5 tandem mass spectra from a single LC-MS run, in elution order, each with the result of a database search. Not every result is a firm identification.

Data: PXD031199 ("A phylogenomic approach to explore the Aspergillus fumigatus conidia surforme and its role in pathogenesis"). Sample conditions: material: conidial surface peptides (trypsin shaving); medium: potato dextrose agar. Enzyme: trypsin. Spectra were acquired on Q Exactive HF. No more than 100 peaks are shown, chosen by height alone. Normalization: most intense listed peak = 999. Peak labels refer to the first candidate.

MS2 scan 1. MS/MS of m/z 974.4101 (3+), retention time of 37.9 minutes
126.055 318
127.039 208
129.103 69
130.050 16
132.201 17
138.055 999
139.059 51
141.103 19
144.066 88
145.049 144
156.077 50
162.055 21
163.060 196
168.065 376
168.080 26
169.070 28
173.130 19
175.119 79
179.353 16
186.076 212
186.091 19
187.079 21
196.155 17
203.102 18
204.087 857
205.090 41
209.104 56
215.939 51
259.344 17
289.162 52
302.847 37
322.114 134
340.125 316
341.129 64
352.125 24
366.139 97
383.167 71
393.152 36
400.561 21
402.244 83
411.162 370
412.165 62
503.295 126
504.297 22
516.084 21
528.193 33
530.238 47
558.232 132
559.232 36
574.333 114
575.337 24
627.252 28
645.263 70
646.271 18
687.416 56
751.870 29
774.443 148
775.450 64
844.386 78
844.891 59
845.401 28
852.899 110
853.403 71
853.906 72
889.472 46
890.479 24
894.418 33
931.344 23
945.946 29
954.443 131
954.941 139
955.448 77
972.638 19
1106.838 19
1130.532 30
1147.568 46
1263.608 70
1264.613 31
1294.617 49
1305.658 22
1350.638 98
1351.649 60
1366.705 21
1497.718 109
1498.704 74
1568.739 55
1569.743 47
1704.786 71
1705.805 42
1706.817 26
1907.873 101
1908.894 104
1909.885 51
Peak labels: 175.119 = y1, 289.162 = y2, 402.244 = y3, 503.295 = y4, 574.333 = y5, 687.416 = y6, 774.443 = y7, 889.472 = y8, 1147.568 = y11, 751.870 = y14^2, 340.125 = b3, 411.162 = b4, 558.232 = b5, 645.263 = b6, 931.344 = b9, 1130.532 = y11-NH3, 322.114 = b3-H2O, 393.152 = b4-H2O, 627.252 = b6-H2O, 383.167 = a4, 530.238 = a5, 138.055 = HexNAc fragment oxonium, 144.066 = HexNAc fragment oxonium, 168.065 = HexNAc-2H2O oxonium, 186.076 = HexNAc-H2O oxonium, 204.087 = HexNAc oxonium, 366.139 = HexHexNAc oxonium, 528.193 = Hex2HexNAc oxonium, 852.899 = Y0^2, 954.443 = Y1^2, 1704.786 = Y0, 1907.873 = Y1, 209.104 = internal HA, 139.059 = HexNAc fragment oxonium M+1, 169.070 = HexNAc-2H2O oxonium M+1, 187.079 = HexNAc-H2O oxonium M+1, 205.090 = HexNAc oxonium M+1, 341.129 = b3 M+1, 412.165 = b4 M+1, 504.297 = y4 M+1, 559.232 = b5 M+1, 575.337 = y5 M+1, 646.271 = b6 M+1, 775.450 = y7 M+1, 853.403 = Y0^2 M+1, 853.906 = Y0^2 M+2, 890.479 = y8 M+1, 954.941 = Y1^2 M+1, 955.448 = Y1^2 M+2
Putative peptide: SDHAFSGN[Glycan:HexNAc2Hex5]DSLATLNR (probable, 90%)

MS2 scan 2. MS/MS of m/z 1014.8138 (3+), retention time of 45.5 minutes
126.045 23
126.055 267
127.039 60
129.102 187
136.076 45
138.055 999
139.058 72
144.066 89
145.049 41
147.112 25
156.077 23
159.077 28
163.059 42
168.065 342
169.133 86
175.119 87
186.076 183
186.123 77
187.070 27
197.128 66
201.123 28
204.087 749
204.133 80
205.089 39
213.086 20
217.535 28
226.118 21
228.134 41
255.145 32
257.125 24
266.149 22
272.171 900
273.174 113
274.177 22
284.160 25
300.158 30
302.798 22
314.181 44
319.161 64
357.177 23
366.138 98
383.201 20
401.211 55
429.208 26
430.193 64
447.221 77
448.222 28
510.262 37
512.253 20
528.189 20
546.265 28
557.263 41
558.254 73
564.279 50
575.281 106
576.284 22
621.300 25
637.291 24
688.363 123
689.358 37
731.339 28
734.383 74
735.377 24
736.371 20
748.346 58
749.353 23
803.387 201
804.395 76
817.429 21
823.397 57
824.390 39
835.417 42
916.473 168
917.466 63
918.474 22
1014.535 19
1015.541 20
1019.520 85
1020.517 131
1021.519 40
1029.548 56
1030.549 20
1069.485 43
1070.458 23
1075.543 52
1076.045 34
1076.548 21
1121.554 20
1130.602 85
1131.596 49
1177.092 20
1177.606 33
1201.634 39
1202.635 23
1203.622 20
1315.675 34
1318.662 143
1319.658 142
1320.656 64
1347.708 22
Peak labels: 147.112 = y1, 204.133 = y2, 319.161 = y3, 447.221 = y4, 575.281 = y5, 688.363 = y6, 803.387 = y7, 916.473 = y8, 1029.548 = y9, 1130.602 = y10, 1201.634 = y11, 1315.675 = y12, 314.181 = b4, 401.211 = b5, 564.279 = b6, 621.300 = b7, 734.383 = b8, 835.417 = b9, 1020.517 = b11, 1121.554 = b12, 1347.708 = b14, 129.102 = y1-H2O, 186.123 = y2-H2O, 429.208 = y4-H2O, 430.193 = y4-NH3, 557.263 = y5-H2O, 558.254 = y5-NH3, 383.201 = b5-H2O, 546.265 = b6-H2O, 817.429 = b9-H2O, 138.055 = HexNAc fragment oxonium, 144.066 = HexNAc fragment oxonium, 168.065 = HexNAc-2H2O oxonium, 186.076 = HexNAc-H2O oxonium, 204.087 = HexNAc oxonium, 366.138 = HexHexNAc oxonium, 528.189 = Hex2HexNAc oxonium, 1075.543 = Y0^2, 1177.092 = Y1^2, 257.125 = internal QQ, 357.177 = internal DIQ, 136.076 = Imm-Y, 139.058 = HexNAc fragment oxonium M+1, 205.089 = HexNAc oxonium M+1, 448.222 = y4 M+1, 576.284 = y5 M+1, 804.395 = y7 M+1, 1021.519 = b11 M+1, 1030.549 = y9 M+1, 1076.045 = Y0^2 M+1, 1076.548 = Y0^2 M+2, 1131.596 = y10 M+1, 1202.635 = y11 M+1
Putative peptide: AGGKSYGLTN[Glycan:HexNAc2Hex3]ATIIDIQQDGK (probable, 90%)

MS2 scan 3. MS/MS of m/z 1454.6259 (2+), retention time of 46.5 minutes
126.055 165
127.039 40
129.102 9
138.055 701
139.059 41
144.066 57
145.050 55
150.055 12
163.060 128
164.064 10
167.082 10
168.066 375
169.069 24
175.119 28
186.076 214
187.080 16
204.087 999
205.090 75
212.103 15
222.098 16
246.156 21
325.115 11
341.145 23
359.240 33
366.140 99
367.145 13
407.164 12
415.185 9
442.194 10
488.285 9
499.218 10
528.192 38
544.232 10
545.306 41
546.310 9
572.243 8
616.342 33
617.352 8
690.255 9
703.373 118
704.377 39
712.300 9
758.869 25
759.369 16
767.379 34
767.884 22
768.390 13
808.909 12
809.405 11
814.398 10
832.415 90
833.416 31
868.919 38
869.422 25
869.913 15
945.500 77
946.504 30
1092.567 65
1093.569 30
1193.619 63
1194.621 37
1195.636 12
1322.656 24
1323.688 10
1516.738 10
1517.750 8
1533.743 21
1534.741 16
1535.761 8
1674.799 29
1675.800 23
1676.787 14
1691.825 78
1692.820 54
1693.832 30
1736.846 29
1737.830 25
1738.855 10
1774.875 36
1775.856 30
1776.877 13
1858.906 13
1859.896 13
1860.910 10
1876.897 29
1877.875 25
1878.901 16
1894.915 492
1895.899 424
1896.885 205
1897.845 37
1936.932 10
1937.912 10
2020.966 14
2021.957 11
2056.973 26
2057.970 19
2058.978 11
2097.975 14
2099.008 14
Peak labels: 175.119 = y1, 246.156 = y2, 359.240 = y3, 545.306 = y5, 616.342 = y6, 703.373 = y7, 832.415 = y8, 945.500 = y9, 1092.567 = y10, 1193.619 = y11, 1322.656 = y12, 1533.743 = y14, 767.379 = y14^2, 1516.738 = y14-NH3, 758.869 = y14-NH3^2, 138.055 = HexNAc fragment oxonium, 144.066 = HexNAc fragment oxonium, 168.066 = HexNAc-2H2O oxonium, 186.076 = HexNAc-H2O oxonium, 204.087 = HexNAc oxonium, 366.140 = HexHexNAc oxonium, 528.192 = Hex2HexNAc oxonium, 1691.825 = Y0, 1894.915 = Y1, 2097.975 = Y2, 212.103 = internal PN, 341.145 = internal PNE, 442.194 = internal PNET, 139.059 = HexNAc fragment oxonium M+1, 169.069 = HexNAc-2H2O oxonium M+1, 187.080 = HexNAc-H2O oxonium M+1, 205.090 = HexNAc oxonium M+1, 367.145 = HexHexNAc oxonium M+1, 546.310 = y5 M+1, 617.352 = y6 M+1, 704.377 = y7 M+1, 759.369 = y14-NH3^2 M+1, 767.884 = y14^2 M+1, 768.390 = y14^2 M+2, 833.416 = y8 M+1, 946.504 = y9 M+1, 1093.569 = y10 M+1, 1194.621 = y11 M+1, 1517.750 = y14-NH3 M+1, 1534.741 = y14 M+1, 1692.820 = Y0 M+1, 1693.832 = Y0 M+2
Putative peptide: ASPN[Glycan:HexNAc2Hex5]ETFLESAGEIAR (probable, 90%)

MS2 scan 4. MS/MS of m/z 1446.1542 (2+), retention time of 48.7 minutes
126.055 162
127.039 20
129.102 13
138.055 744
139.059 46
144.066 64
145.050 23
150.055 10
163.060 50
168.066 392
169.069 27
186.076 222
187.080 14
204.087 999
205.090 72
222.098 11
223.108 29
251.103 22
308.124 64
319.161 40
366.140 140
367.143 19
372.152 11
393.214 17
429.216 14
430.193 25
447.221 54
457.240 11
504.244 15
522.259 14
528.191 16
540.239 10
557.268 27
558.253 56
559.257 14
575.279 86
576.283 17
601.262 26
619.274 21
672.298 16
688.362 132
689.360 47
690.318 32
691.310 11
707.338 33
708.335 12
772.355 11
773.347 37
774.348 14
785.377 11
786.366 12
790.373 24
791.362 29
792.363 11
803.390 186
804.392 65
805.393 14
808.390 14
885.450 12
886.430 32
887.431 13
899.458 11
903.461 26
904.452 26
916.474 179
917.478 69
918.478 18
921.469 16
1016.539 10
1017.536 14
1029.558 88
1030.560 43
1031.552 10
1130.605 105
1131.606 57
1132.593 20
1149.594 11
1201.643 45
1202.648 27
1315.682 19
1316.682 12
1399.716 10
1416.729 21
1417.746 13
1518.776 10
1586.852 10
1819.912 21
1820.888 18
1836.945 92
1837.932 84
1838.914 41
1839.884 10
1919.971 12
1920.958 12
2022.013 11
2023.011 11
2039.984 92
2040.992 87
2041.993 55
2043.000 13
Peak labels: -
Putative peptide: unidentified

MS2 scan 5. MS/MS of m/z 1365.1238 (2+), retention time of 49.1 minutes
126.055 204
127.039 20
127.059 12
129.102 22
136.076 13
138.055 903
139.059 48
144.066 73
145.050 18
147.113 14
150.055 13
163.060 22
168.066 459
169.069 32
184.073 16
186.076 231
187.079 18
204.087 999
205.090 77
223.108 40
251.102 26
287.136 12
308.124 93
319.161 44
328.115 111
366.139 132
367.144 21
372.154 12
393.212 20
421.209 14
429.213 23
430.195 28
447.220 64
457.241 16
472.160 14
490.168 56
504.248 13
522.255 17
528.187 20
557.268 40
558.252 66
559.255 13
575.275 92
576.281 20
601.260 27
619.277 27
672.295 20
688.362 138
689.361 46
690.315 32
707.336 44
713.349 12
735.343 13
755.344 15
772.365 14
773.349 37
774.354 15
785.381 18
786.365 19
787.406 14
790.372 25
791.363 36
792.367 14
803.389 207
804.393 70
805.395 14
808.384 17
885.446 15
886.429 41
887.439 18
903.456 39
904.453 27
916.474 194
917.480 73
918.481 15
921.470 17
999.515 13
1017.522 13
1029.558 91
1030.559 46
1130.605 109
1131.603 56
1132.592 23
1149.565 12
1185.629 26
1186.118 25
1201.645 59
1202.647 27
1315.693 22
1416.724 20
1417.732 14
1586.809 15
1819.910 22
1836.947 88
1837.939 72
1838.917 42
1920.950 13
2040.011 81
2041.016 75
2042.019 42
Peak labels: 147.113 = y1, 319.161 = y3, 447.220 = y4, 575.275 = y5, 688.362 = y6, 803.389 = y7, 916.474 = y8, 1029.558 = y9, 1130.605 = y10, 1201.645 = y11, 1315.693 = y12, 1416.724 = y13, 251.102 = b2, 308.124 = b3, 421.209 = b4, 522.255 = b5, 707.336 = b7, 808.384 = b8, 921.470 = b9, 129.102 = y1-H2O, 429.213 = y4-H2O, 430.195 = y4-NH3, 557.268 = y5-H2O, 558.252 = y5-NH3, 785.381 = y7-H2O, 786.365 = y7-NH3, 504.248 = b5-H2O, 619.277 = b6-NH3, 690.315 = b7-NH3, 790.372 = b8-H2O, 791.363 = b8-NH3, 903.456 = b9-H2O, 1017.522 = b10-NH3, 223.108 = a2, 393.212 = a4, 138.055 = HexNAc fragment oxonium, 144.066 = HexNAc fragment oxonium, 168.066 = HexNAc-2H2O oxonium, 186.076 = HexNAc-H2O oxonium, 204.087 = HexNAc oxonium, 366.139 = HexHexNAc oxonium, 528.187 = Hex2HexNAc oxonium, 1836.947 = Y0, 2040.011 = Y1, 287.136 = internal TNA, 372.154 = internal QQD, 136.076 = Imm-Y, 139.059 = HexNAc fragment oxonium M+1, 169.069 = HexNAc-2H2O oxonium M+1, 187.079 = HexNAc-H2O oxonium M+1, 205.090 = HexNAc oxonium M+1, 367.144 = HexHexNAc oxonium M+1, 559.255 = y5-NH3 M+1, 576.281 = y5 M+1, 689.361 = y6 M+1, 792.367 = b8-NH3 M+1, 804.393 = y7 M+1, 805.395 = y7 M+2, 904.453 = b9-H2O M+1, 917.480 = y8 M+1, 918.481 = y8 M+2, 1030.559 = y9 M+1, 1131.603 = y10 M+1, 1202.647 = y11 M+1, 1417.732 = y13 M+1, 1837.939 = Y0 M+1, 2041.016 = Y1 M+1, 2042.019 = Y1 M+2
Putative peptide: SYGLTN[Glycan:HexNAc2Hex3]ATIIDIQQDGK (probable, 90%)